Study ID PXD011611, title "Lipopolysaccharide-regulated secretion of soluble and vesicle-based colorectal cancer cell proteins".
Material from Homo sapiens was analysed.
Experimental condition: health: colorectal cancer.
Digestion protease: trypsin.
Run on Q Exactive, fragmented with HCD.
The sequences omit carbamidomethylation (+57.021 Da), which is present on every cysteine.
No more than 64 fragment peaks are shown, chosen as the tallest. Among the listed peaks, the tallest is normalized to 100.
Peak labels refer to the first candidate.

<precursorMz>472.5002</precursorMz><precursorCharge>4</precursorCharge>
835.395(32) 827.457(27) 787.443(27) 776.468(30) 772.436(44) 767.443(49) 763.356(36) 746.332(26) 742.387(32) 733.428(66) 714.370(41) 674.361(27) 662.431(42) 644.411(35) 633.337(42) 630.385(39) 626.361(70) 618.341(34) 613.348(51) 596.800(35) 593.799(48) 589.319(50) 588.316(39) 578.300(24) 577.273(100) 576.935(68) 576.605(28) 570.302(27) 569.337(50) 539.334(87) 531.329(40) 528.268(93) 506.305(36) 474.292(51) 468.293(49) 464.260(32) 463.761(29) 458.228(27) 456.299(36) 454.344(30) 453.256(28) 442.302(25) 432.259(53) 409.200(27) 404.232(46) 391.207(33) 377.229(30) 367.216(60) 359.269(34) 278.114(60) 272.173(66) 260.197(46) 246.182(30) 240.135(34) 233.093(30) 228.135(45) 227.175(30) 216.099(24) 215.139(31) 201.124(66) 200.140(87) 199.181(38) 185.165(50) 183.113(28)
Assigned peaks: 464.260 -> y4, 578.300 -> y5 +N, 835.395 -> y7 +NE[Methyl], 593.799 -> y10^2+ +LTH, 742.387 -> y13^2+ +PSL, 404.232 -> b4, 588.316 -> b6 +PS, 200.140 -> y2-H2O, 201.124 -> y2-NH3, 409.200 -> y7-H2O^2+, 240.135 -> b3-NH3, 570.302 -> b6-H2O
Rank 1: AGKFPSLLTHNE[Methyl]NM[Oxidation]VAK
Match confidence: 0.40